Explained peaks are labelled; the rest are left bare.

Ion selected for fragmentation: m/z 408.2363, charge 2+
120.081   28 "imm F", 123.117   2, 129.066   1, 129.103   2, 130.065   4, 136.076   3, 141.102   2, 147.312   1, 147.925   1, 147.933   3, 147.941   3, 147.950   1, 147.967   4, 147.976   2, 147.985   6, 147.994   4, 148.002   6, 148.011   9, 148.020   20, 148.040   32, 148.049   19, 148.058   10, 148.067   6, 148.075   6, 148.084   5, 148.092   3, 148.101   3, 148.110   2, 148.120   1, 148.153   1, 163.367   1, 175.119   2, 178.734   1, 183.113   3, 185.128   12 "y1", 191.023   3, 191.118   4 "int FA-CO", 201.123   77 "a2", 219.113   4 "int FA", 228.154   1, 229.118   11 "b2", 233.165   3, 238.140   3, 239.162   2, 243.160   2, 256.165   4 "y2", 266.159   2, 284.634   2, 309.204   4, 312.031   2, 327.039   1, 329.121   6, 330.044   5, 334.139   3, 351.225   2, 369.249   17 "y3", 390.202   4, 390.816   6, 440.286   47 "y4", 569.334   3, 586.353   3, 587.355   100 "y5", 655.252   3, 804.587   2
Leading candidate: DLFALAR(+10) (confidence 99%)
Elemental formula: C31[13C]6H60N6[15N]4O10
Calculated mass: 814.4577 Da
Mass error: +0.5 ppm
Explained intensity: 56%
Backbone bonds with an ion: 5 of 6
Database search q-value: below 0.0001
Order not fixed by the main ion series: D1-L2

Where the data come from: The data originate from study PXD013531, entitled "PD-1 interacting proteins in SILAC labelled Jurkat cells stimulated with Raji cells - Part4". The biological source of the sample is Homo sapiens. Conditions of this sample: strain: Jurkat T cells with heavy-labelled Raji B cells; material: PD-1-OST affinity-purified complexes from cell lysate; extract: Strep-Tactin affinity purification. Digestion enzyme: trypsin. Instrument used: Orbitrap Fusion Lumos. Processing: isotope clusters collapsed and converted to charge 1; other peaks left as measured.